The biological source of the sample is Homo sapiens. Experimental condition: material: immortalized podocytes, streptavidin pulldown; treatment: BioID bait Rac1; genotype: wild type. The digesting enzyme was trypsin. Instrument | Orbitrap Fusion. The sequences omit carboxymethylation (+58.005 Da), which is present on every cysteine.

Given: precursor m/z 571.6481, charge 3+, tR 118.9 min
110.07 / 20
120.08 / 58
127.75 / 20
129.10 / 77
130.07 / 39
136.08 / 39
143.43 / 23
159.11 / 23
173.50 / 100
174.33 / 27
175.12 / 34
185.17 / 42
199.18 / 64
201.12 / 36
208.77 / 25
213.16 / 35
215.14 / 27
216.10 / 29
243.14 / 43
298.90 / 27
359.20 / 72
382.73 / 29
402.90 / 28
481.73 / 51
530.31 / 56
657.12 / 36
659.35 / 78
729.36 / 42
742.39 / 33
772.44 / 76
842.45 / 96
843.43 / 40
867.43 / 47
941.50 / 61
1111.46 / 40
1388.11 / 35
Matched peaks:
y1 +R 175.12
y5 530.31
y6 +E 659.35
y7 +L 772.44
b6 729.36
b7 +L 842.45
Candidates, best first: {"SNRLEELVLENAGLR": "90%"}
Modifications: none | Chemical formula: C72H125N23O25 | Mass error: +0.5 ppm | Share of listed intensity explained: 24% | Protein's organism: Homo sapiens | Residues whose order the peaks leave open: S1-E6, N11-L14